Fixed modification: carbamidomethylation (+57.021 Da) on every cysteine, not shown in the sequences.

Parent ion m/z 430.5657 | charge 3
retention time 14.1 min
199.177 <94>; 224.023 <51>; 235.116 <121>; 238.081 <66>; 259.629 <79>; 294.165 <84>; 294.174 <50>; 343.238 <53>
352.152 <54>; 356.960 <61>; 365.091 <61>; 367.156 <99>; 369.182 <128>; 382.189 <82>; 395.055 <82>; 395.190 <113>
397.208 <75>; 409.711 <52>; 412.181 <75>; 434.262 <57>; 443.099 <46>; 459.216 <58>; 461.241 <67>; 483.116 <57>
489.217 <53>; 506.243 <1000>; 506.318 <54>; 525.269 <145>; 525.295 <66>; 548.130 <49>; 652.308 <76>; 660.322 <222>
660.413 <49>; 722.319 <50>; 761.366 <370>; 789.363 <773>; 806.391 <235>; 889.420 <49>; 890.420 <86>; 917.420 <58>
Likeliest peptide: HRPDPGEQLIK
Confidence: likely
Neutral mass: 1288.675 Da
Annotated peaks:
506.24  b4
789.36  b7
761.37  a7
660.32  b6
525.27  internal PGEQL
395.19  b7²⁺
294.17  b2
412.18  internal PGEQ
459.22  b8²⁺
917.42  b8
489.22  b4-NH3
889.42  a8

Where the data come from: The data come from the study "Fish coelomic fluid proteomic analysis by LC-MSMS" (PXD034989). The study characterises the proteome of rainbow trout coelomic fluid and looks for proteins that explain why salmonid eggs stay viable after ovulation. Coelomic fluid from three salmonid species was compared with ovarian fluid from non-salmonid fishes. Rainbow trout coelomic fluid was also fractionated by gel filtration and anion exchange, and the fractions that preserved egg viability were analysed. Protein cleavage by trypsin. The mass spectrometer used for acquisition was timsTOF Pro.